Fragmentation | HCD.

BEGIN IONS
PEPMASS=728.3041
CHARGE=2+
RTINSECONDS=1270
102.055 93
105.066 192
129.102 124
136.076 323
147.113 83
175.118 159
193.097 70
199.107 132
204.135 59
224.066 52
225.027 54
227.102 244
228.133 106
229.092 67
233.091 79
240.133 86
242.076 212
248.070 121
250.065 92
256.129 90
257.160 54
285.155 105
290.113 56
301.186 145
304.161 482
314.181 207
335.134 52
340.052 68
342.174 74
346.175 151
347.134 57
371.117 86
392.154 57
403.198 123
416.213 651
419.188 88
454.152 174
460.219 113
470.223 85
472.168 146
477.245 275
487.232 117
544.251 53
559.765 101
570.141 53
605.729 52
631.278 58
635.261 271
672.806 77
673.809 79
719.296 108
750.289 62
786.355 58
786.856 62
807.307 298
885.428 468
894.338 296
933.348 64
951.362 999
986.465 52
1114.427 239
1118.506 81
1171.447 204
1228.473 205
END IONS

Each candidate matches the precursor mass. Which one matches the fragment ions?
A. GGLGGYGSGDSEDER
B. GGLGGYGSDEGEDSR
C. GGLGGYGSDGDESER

A = GGLGGYGSGDSEDER. Matched b and y ions stand at 14 for A, 10 for B and 12 for C.

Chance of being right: 99%
Ions assigned: {"imm. E": 102.055, "imm. Y": 136.076, "y1": 175.118, "b3": 228.133, "a4": 257.160, "b4": 285.155, "y2": 304.161, "a5": 314.181, "GGYG internal": 335.134, "b5": 342.174, "y3": 419.188, "b6-H2O": 487.232, "b7-H2O": 544.251, "y12-H2O(2+)": 605.729, "b8-H2O": 631.278, "y5": 635.261, "p-H2O(2+)": 719.296, "y6": 750.289, "y7": 807.307, "y8": 894.338, "y9-H2O": 933.348, "y9": 951.362, "y10": 1114.427, "y11": 1171.447, "y12": 1228.473}